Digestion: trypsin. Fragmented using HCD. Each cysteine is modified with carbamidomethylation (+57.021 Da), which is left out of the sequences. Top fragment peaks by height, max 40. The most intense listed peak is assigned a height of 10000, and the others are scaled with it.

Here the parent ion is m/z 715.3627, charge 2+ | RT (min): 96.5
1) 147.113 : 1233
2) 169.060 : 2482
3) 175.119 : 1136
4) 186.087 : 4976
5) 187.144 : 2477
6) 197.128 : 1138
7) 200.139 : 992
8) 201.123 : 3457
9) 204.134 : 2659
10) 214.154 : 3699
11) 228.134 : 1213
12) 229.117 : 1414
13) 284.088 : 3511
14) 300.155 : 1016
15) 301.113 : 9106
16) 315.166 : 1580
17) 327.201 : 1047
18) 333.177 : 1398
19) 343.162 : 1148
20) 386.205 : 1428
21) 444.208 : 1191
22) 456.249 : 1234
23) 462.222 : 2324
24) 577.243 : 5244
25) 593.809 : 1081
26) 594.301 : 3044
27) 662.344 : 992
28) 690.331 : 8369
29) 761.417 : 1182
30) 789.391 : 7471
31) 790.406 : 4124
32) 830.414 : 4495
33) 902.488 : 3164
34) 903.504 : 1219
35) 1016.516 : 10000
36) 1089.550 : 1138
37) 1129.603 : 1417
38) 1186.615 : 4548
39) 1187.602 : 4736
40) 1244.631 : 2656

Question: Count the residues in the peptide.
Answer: It has 13 residues.

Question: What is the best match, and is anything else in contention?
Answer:
1) GQDINLVLN[+0.9840]EEGK: 99%

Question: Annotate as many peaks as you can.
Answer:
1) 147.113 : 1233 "y_1"
2) 169.060 : 2482 "b_2-NH3"
3) 175.119 : 1136 "?"
4) 186.087 : 4976 "b_2"
5) 187.144 : 2477 "?"
6) 197.128 : 1138 "?"
7) 200.139 : 992 "int. IN-CO"
8) 201.123 : 3457 "int. DI-CO"
9) 204.134 : 2659 "y_2"
10) 214.154 : 3699 "?"
11) 228.134 : 1213 "int. IN"
12) 229.117 : 1414 "int. DI"
13) 284.088 : 3511 "b_3-NH3"
14) 300.155 : 1016 "?"
15) 301.113 : 9106 "b_3"
16) 315.166 : 1580 "y_3-H2O"
17) 327.201 : 1047 "int. NLV"
18) 333.177 : 1398 "y_3"
19) 343.162 : 1148 "int. DIN"
20) 386.205 : 1428 "?"
21) 444.208 : 1191 "y_4-H2O"
22) 456.249 : 1234 "?"
23) 462.222 : 2324 "y_4"
24) 577.243 : 5244 "y_5"
25) 593.809 : 1081 "?"
26) 594.301 : 3044 "?"
27) 662.344 : 992 "?"
28) 690.331 : 8369 "y_6"
29) 761.417 : 1182 "?"
30) 789.391 : 7471 "y_7"
31) 790.406 : 4124 "?"
32) 830.414 : 4495 "?"
33) 902.488 : 3164 "y_8"
34) 903.504 : 1219 "?"
35) 1016.516 : 10000 "y_9"
36) 1089.550 : 1138 "?"
37) 1129.603 : 1417 "y_10"
38) 1186.615 : 4548 "?"
39) 1187.602 : 4736 "?"
40) 1244.631 : 2656 "y_11"

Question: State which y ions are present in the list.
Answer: y1, y2, y3, y4, y5, y6, y7, y8, y9, y10 and y11.

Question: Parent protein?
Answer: Uncharacterized protein (B9G79_08850, A0A1Z3NDB6, Bdellovibrio bacteriovorus), residues 339 to 351.

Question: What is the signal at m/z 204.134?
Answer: Peak m/z 204.134 -> y_2: the last 2 residues (GK), charge 1+.